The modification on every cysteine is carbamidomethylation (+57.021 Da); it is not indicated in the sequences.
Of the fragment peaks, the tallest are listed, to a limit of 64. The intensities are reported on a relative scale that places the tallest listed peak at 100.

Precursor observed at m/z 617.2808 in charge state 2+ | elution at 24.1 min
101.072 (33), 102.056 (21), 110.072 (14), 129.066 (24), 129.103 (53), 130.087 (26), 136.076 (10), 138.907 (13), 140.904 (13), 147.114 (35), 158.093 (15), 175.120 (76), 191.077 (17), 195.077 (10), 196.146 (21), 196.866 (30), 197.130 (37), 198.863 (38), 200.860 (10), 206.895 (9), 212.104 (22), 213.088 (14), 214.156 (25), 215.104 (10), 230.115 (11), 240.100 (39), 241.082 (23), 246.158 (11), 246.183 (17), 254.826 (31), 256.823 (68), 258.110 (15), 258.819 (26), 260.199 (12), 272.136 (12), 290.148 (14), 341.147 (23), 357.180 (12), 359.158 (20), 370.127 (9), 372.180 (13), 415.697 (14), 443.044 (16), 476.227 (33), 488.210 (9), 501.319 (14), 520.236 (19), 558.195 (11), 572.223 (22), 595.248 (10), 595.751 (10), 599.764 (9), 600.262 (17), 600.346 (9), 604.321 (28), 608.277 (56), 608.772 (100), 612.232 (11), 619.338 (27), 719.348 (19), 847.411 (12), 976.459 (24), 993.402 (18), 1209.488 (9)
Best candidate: QEEQDKWDR, 0.99
Modified residues: none
Calculated mass: 1232.5422 Da
Precursor mass error: +3.9 ppm
Bond coverage: 7 of 8
Protein match: Amino acid transporter (GNP1, Q59RL1)
Residues: 557-565
Organism: Candida albicans
Order not shown by the fragments: Q1-E2
Fragment annotation: 101.072 a1 | 102.056 Imm-E | 158.093 y1-NH3 | 175.120 y1 | 230.115 a2 | 240.100 b2-H2O | 241.082 b2-NH3 | 258.110 b2 | 272.136 y2-H2O | 290.148 y2 | 359.158 a3 | 370.127 b3-NH3 | 415.697 y6-NH3^2+ | 476.227 y3 | 604.321 y4 | 608.277 parent-H2O^2+ | 608.772 parent-NH3^2+ | 612.232 b5-H2O | 719.348 y5 | 847.411 y6 | 976.459 y7

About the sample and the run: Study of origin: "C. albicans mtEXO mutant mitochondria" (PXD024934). Taxonomy: Candida albicans. Recorded for this sample: material: isolated mitochondria; extract: FASP trypsin digest. Proteins were cut into peptides with trypsin. Measured on LTQ Orbitrap Elite (HCD).